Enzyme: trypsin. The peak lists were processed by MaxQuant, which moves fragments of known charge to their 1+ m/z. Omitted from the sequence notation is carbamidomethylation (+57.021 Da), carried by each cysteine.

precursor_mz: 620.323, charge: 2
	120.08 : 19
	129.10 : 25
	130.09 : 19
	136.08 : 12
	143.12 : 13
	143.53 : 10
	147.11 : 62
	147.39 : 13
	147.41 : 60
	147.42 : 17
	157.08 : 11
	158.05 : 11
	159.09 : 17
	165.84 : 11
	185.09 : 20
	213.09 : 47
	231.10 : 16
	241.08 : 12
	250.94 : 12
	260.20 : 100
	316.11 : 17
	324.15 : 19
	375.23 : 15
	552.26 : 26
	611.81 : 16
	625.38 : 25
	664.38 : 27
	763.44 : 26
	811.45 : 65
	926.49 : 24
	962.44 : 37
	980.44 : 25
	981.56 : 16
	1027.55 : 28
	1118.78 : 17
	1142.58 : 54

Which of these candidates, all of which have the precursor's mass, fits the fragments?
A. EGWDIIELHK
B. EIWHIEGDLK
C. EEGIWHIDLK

Candidate C.

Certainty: 0.99
Assignments:
147.11,y1
260.20,y2
375.23,y3
625.38,y5
811.45,y6
981.56,y8
316.11,b3
980.44,b8
129.10,y1-H2O
130.09,y1-NH3
241.08,b2-H2O
962.44,b8-H2O
231.10,a2
611.81,prec-NH3++
324.15,WH internal
552.26,WHID internal
159.09,W immonium